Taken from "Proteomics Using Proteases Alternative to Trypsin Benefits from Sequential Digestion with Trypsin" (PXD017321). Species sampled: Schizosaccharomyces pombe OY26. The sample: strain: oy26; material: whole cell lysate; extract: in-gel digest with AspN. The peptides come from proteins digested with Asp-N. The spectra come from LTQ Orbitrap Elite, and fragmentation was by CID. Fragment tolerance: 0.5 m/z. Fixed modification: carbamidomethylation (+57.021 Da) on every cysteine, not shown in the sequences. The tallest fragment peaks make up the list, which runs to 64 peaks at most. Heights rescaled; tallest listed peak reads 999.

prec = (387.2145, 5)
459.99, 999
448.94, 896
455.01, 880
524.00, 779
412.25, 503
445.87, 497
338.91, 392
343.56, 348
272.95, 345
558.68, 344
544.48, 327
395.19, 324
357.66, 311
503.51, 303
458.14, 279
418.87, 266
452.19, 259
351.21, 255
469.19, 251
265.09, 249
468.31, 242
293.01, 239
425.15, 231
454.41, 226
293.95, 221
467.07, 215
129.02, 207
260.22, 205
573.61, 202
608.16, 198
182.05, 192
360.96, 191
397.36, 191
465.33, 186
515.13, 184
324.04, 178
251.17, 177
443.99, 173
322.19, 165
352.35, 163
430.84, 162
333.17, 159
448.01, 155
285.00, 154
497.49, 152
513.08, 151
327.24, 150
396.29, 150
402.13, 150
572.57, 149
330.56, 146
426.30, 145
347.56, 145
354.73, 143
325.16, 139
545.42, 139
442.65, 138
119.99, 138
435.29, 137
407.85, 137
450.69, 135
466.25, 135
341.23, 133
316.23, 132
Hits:
* DRTRFIEKNEVFHLK, 99%
Elemental formula: C87H138N26O24; Theoretical neutral mass: 1931.0377 Da; Bonds covered: 6 of 14; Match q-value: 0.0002; From protein: CUB1 family protein C30C2.08 (SPAC30C2.08, Q9P6K3); Protein's organism: Schizosaccharomyces pombe; Precursor neutral mass: 1931.036 Da; Order taken from the database: D1-I6, N9-V11, L14-K15
Peak annotations: 459.99 (b7²⁺); 524.00 (b8²⁺); 338.91 (b5²⁺ or y8³⁺); 272.95 (y4²⁺); 558.68 (b13³⁺); 544.48 (y4); 395.19 (b6²⁺); 260.22 (y2); 397.36 (y3); 443.99 (y7²⁺); 545.42 (y4 iso1); 119.99 (F immonium)